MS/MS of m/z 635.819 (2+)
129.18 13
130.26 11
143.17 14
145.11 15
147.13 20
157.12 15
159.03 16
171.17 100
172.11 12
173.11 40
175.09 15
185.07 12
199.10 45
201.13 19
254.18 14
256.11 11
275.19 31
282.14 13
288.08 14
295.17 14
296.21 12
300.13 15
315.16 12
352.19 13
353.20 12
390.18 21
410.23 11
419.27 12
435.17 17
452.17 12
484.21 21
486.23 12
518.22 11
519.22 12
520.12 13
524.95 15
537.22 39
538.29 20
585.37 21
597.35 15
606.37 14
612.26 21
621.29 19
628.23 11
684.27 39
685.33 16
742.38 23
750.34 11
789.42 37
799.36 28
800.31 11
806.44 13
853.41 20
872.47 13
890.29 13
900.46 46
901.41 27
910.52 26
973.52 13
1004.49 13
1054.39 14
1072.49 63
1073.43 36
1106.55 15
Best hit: VVTATDFFDGAK
Confidence: secure, 99%
Close rivals: none close
Modifications: none
Formula: C58H87N13O19
Calculated monoisotopic mass: 1269.6241 Da
Bond coverage: 9 of 11
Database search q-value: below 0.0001
Protein: Amino acid permease-associated region (Tery_1903, Q114B6)
Residues: 538-549
Protein's organism: Trichodesmium erythraeum
Order not fixed by the main ion series: G10-A11
Matched peaks:
129.18 13 none
130.26 11 none
143.17 14 none
145.11 15 none
147.13 20 y1
157.12 15 none
159.03 16 none
171.17 100 a2
172.11 12 none
173.11 40 none
175.09 15 none
185.07 12 none
199.10 45 b2
201.13 19 y2-NH3
254.18 14 none
256.11 11 none
275.19 31 y3
282.14 13 b3-H2O
288.08 14 none
295.17 14 none
296.21 12 none
300.13 15 b3
315.16 12 none
352.19 13 none
353.20 12 none
390.18 21 y4
410.23 11 none
419.27 12 none
435.17 17 none
452.17 12 none
484.21 21 none
486.23 12 y9++
518.22 11 none
519.22 12 y5-H2O
520.12 13 none
524.95 15 none
537.22 39 y5
538.29 20 none
585.37 21 none
597.35 15 none
606.37 14 none
612.26 21 none
621.29 19 none
628.23 11 none
684.27 39 y6
685.33 16 y6 isotope
742.38 23 none
750.34 11 none
789.42 37 none
799.36 28 y7
800.31 11 y7 isotope
806.44 13 none
853.41 20 a8
872.47 13 none
890.29 13 none
900.46 46 y8
901.41 27 y8 isotope
910.52 26 none
973.52 13 none
1004.49 13 none
1054.39 14 none
1072.49 63 y10
1073.43 36 y10 isotope
1106.55 15 b11-H2O

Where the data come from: The sample comes from Trichodesmium erythraeum IMS101. Proteins extracted, embedded in polyacrylamide tube gel, reduced, alkylated, trypsin digested, peptides extracted; label-free LC-MS/MS on Orbitrap Fusion. Protease: trypsin. MS used: Orbitrap Fusion. Expect fragment mass errors of up to 0.5 m/z.